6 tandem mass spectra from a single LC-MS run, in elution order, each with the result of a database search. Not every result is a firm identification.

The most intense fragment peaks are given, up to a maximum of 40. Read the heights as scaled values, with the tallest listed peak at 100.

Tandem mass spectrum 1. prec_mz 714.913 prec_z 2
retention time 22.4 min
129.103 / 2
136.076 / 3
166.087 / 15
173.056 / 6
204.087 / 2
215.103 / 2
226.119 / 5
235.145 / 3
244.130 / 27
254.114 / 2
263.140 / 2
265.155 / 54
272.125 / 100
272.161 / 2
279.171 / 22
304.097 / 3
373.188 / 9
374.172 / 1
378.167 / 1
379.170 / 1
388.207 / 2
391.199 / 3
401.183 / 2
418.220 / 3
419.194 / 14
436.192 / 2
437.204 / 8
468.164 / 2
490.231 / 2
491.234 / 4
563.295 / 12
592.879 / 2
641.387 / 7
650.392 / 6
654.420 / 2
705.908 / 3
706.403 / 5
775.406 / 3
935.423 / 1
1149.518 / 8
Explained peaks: {"y3": 419.19, "y6": 775.41, "y6++": 388.21, "b6": 654.42, "b11++": 641.39, "y3-H2O": 401.18, "y7-NH3++": 437.20, "precursor-H2O++": 705.91, "precursor-NH3++": 706.40}
Top candidate: VVKVIDRLSRDE
Estimated confidence: very low, 35%

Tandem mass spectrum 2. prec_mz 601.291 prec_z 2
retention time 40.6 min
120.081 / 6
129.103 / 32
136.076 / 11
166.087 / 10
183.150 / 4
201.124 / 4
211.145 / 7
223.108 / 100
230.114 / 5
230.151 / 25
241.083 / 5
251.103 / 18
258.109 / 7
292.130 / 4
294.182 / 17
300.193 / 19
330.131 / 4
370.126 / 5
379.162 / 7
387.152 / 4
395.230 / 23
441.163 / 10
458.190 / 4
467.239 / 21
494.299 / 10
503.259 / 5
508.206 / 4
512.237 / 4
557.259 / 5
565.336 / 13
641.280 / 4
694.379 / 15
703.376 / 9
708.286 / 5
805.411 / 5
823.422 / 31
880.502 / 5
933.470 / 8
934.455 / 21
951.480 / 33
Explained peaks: {"y1": 166.09, "y2": 294.18, "y3": 395.23, "y4": 494.30, "y5": 565.34, "y6": 694.38, "y7": 823.42, "y8": 951.48, "b2": 251.10, "b3": 379.16, "b4": 508.21, "b6": 708.29, "y7-H2O": 805.41, "y8-H2O": 933.47, "y8-NH3": 934.46, "y8-H2O++": 467.24, "a2": 223.11, "int(VT)": 201.12, "int(QE-CO)": 230.11, "int(TK)": 230.15, "int(QE)": 258.11, "int(YQ)": 292.13, "int(EEA)": 330.13, "int(QEE)": 387.15, "int(QEEA)": 458.19, "Imm-F": 120.08, "Imm-Y": 136.08}
Top candidate: SYQEEAVTKF
Estimated confidence: very high, 99%
Modified residues: none | Chemical formula: C54H80N12O19 | Matched intensity: 78% | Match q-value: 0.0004

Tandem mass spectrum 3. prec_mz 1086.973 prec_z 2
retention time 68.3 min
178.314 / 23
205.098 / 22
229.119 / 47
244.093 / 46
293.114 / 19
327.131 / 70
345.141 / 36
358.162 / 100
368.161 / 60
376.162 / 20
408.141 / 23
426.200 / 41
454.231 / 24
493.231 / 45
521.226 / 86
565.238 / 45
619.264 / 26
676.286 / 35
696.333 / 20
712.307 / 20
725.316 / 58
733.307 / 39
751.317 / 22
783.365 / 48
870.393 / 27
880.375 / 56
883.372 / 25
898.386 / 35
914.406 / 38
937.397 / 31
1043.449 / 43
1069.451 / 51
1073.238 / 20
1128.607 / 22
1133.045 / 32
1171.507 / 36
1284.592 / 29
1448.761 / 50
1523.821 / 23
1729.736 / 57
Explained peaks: {"y4": 454.23, "y6": 696.33, "y7": 783.37, "y8": 914.41, "y9": 1043.45, "y10": 1171.51, "y11": 1284.59, "y15": 1729.74, "b2": 244.09, "b3": 345.14, "b3-H2O": 327.13, "b4-H2O": 426.20}
Top candidate: DQTVSDNELQEMSNQGSKY
Estimated confidence: very high, 99%
Modified residues: none | Chemical formula: C87H137N25O38S | Matched intensity: 31% | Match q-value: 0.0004

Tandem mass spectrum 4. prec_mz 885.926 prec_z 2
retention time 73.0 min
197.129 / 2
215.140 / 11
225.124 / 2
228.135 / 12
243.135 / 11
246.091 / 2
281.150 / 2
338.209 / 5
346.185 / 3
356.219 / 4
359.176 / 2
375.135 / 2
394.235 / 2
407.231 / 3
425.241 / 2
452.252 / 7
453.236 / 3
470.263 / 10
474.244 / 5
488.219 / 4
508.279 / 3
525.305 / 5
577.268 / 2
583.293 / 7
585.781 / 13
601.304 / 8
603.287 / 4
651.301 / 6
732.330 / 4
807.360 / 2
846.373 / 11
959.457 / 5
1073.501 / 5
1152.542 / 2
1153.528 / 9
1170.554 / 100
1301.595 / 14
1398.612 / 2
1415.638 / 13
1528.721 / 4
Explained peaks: {"y3": 346.19, "y4": 474.24, "y5": 603.29, "y6": 732.33, "y7": 846.37, "y8": 959.46, "y9": 1073.50, "y10": 1170.55, "y10++": 585.78, "y11": 1301.60, "y11++": 651.30, "y12": 1415.64, "y13": 1528.72, "b2": 243.14, "b3": 356.22, "b4": 470.26, "b5": 601.30, "y10-H2O": 1152.54, "y10-NH3": 1153.53, "y10-NH3++": 577.27, "y12-NH3": 1398.61, "b2-H2O": 225.12, "b3-H2O": 338.21, "b4-H2O": 452.25, "b4-NH3": 453.24, "b5-H2O": 583.29, "a2": 215.14, "int(LN)": 228.14, "int(NM)": 246.09, "int(LNM)": 359.18}
Top candidate: EILNMPNLNEEQRNG
Estimated confidence: very high, 99%
Modified residues: none | Chemical formula: C72H119N23O27S | Matched intensity: 92% | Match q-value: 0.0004

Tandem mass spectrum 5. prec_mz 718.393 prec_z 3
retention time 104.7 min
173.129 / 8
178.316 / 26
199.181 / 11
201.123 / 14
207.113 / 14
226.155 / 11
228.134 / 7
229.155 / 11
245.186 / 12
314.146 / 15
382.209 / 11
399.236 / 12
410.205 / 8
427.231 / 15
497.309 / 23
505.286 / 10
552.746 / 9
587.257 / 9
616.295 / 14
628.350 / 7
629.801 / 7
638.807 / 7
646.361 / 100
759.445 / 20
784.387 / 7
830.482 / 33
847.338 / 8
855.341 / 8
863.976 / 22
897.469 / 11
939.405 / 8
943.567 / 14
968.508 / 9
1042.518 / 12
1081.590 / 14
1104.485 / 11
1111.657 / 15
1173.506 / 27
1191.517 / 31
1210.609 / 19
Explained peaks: {"y6": 646.36, "y7": 759.45, "y8": 830.48, "y9": 943.57, "y11": 1111.66, "y17++": 863.98, "b4": 314.15, "b5": 427.23, "b11": 1042.52, "b13": 1210.61, "y6-H2O": 628.35, "b5-NH3": 410.21, "a5": 399.24, "int(IS-CO)": 173.13, "int(IS)": 201.12, "int(PK)": 226.16, "int(NI)": 228.13, "int(PKGTL)": 497.31}
Top candidate: AGANISGDLKDPAIAIPKGTLM
Estimated confidence: high, 90%
Modified residues: none | Chemical formula: C94H161N25O30S | Matched intensity: 56% | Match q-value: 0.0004

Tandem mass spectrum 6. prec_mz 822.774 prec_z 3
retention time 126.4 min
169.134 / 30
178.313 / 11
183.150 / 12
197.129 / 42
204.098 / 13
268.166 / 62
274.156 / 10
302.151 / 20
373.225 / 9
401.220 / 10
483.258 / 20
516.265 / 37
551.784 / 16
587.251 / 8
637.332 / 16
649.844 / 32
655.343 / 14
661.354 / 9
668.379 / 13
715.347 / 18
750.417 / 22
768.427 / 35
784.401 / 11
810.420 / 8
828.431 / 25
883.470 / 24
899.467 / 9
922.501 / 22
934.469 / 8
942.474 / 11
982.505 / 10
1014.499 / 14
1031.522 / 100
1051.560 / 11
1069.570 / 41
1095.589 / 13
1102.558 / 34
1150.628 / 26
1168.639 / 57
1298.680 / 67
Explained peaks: {"y2": 204.10, "y6": 661.35, "y8": 934.47, "y9": 1031.52, "y9++": 516.27, "y10": 1102.56, "y10++": 551.78, "y12": 1298.68, "y12++": 649.84, "b7": 655.34, "b8": 768.43, "b10": 922.50, "b11": 1069.57, "b12": 1168.64, "y9-NH3": 1014.50, "b2-H2O": 197.13, "b3-H2O": 268.17, "b7-H2O": 637.33, "b8-H2O": 750.42, "b11-H2O": 1051.56, "b12-H2O": 1150.63, "int(PGF)": 302.15, "int(PGFV)": 401.22, "int(PGSQL)": 483.26, "int(PIC[Carbamidomethyl]TD)": 587.25, "int(PIC[Carbamidomethyl]TDK)": 715.35}
Top candidate: LTAPGSQLPGFVPVAPIC[Carbamidomethyl]TDKINA
Estimated confidence: high, 90%
Modified residues: carbamidomethylation on C18 | Chemical formula: C111H180N28O33S | Matched intensity: 79% | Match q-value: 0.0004

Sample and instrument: The analysed material came from Homo sapiens. Sample conditions: method: Orbitrap Fusion Lumos, chymotrypsin digest, EThcD. Proteolytic enzyme: chymotrypsin. The method of fragmentation was HCD.